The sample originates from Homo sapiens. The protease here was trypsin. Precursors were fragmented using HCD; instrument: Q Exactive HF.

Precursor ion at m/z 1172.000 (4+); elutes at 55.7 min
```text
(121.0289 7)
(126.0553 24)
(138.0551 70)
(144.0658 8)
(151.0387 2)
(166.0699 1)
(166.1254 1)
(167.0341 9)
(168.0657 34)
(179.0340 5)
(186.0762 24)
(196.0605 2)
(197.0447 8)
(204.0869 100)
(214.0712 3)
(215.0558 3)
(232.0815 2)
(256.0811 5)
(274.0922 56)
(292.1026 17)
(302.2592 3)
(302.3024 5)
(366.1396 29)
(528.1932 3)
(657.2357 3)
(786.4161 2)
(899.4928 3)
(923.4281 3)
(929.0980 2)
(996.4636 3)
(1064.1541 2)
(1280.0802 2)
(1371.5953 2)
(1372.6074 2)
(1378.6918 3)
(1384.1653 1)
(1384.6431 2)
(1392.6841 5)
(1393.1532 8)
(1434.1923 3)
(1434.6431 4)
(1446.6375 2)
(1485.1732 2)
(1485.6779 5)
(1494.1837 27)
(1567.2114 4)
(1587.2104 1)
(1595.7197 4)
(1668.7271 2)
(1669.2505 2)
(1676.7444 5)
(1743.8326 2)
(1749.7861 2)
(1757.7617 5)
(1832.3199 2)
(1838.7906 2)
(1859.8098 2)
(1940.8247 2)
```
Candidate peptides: no confident match
Precursor neutral mass: 4683.971 Da